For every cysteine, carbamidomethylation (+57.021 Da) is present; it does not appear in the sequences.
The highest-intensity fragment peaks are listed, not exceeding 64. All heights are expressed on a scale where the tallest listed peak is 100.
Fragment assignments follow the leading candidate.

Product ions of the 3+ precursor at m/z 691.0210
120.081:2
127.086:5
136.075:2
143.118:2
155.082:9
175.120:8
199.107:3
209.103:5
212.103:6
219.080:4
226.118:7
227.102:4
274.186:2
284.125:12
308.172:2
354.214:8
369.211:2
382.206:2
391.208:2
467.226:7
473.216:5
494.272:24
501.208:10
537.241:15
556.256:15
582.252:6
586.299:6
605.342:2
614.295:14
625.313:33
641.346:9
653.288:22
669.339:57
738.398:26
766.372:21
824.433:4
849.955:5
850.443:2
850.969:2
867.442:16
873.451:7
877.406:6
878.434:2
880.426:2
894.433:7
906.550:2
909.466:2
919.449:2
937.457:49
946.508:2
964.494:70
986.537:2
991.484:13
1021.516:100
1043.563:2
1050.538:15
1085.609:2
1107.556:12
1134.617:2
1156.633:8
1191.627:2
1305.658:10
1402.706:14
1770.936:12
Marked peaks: y1 +R 175.120; y2 +V 274.186; y4 +GY 494.272; y5 +M 625.313; y6 +L 738.398; y7 +E 867.442; y8 +P 964.494; y9 +G 1021.516; y11 +GI 1191.627; y13 +GG 1305.658; y14 +P 1402.706; b2 +HA 209.103; b3 +V 308.172; b5 +TM[Oxidation] 556.256; b6 +L 669.339; b9 +PGG 880.426; b10 +G 937.457; b11 +I 1050.538; b12 +G 1107.556; y17-H2O^2+ 873.451; b4-H2O 391.208; b6-CH4SO 605.342; b10-H2O 919.449; b11-CH4SO 986.537; b12-CH4SO 1043.563; a6 641.346; a10 909.466; int. PG-CO 127.086; int. PG 155.082; int. PE-CO 199.107; int. PGG 212.103; int. PE 227.102; int. GPE 284.125; int. PGGGI 382.206; immonium Y 136.075
ID: HAVTM[Oxidation]LPGGGIGPELMGYVR
Probability correct: 0.99
Elemental formula: C91H147N25O26S2 | Precursor error: +1.0 ppm | Backbone bonds with an ion: 15 of 19 | Precursor neutral mass: 2070.041 Da

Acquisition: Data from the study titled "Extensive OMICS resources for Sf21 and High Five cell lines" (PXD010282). The study covers Spodoptera frugiperda and Trichoplusia ni. Conditions of this sample: strain: High Five; material: cells; extract: tryptic peptides, high pH reversed-phase prefractionated; method: MaxQuant Andromeda peak list, HCD FTMS. Digestion of the proteins employed trypsin. These are deconvoluted peaks, so an ion of higher charge, the precursor included, can appear at its 1+ m/z.